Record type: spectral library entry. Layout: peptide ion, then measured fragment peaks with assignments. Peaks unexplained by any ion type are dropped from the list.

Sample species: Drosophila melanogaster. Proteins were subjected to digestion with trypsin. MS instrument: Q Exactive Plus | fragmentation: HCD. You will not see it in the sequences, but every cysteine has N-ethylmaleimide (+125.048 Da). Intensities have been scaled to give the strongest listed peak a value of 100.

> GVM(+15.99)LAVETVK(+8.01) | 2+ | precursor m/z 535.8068
84.045	7	E-18 immonium
86.097	100	L/I immonium
102.055	7	E immonium
129.103	94	a2
137.117	17	y1-18
155.127	29	y1
157.097	60	b2
185.128	6	internal-LA
233.132	30	internal-M(+15.99)L-28
240.134	7	b3-64
254.195	6	y2
261.127	19	internal-M(+15.99)L
304.133	64	b3
332.163	7	internal-M(+15.99)LA
355.243	11	y3
417.217	6	b4
425.760	46	y8-64^2
457.759	42	y8^2
484.286	15	y4
503.805	19	p-64^2
583.354	33	y5
654.392	73	y6
767.475	63	y7
850.511	14	y8-64
914.511	35	y8
Confidence in the match: 99%

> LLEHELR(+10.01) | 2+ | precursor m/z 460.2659
84.045	6	E-18 immonium
86.097	100	L/I immonium
110.072	3	H immonium
185.128	5	y1
199.181	30	a2
227.176	12	b2
282.660	10	y4^2
298.212	7	y2
338.176	12	y5-18^2
347.181	6	y5^2
403.724	19	y6^2
427.255	6	y3
564.314	12	y4
675.344	2	y5-18
693.356	27	y5
806.446	5	y6
Confidence in the match: 99%

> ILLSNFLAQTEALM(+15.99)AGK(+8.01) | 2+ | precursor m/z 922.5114
137.117	8	y1-18
199.181	39	a2
201.124	9	internal-LS
212.149	14	y2
227.176	79	b2
261.127	12	internal-LM(+15.99)
283.186	23	y3
315.167	8	internal-LSN
340.260	15	b3
349.151	14	internal-SNF
375.203	7	internal-NFL
427.291	7	b4
430.221	26	y4
462.235	20	internal-LSNF
524.307	8	b5-17
543.306	15	y5
614.344	19	y6
670.391	8	b6-18
671.377	23	b6-17
688.404	26	b6
743.382	12	y7
780.438	8	y8-64
784.462	6	b7-17
801.488	6	b7
844.433	40	y8
908.495	7	y9-64
913.998	6	p-17^2
955.465	12	y9-17
972.492	41	y9
979.531	20	y10-64
1043.529	100	y10
1092.617	14	y11-64
1156.613	62	y11
1239.680	7	y12-64
1303.682	28	y12
1353.729	7	y13-64
1417.725	20	y13
1440.758	8	y14-64
1504.759	30	y14
1617.846	12	y15
Confidence in the match: 99%

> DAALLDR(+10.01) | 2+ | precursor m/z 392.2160
86.097	100	L/I immonium
88.040	11	a1
159.077	95	a2
185.128	61	y1
187.072	89	b2
258.109	33	b3
300.155	13	y2
413.239	50	y3
526.323	37	y4
597.360	40	y5
Confidence in the match: 99%

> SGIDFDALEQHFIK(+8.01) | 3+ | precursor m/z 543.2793
117.066	25	a2
120.081	64	F immonium
137.117	17	y1-18
143.118	32	internal-GI-28
145.061	36	b2
155.127	49	y1
157.134	46	internal-AL-28
171.113	12	internal-GI
185.129	57	internal-AL
201.124	18	internal-ID-28
229.119	25	internal-ID
235.108	72	internal-DF-28
258.145	16	b3
263.103	38	internal-DF
268.211	17	y2
286.140	11	internal-GID
334.140	11	internal-FDA
373.172	13	b4
378.130	52	internal-DFD
415.280	21	y3
449.167	29	internal-DFDA
461.766	13	y7^2
497.285	28	y8^2
552.339	25	y4
554.799	30	y9^2
628.332	49	y10^2
676.840	10	y11-18^2
680.397	25	y5
685.846	100	y11^2
742.388	16	y12^2
770.900	12	y13^2
809.440	69	y6
922.524	48	y7
993.562	35	y8
1108.588	37	y9
Confidence in the match: 99%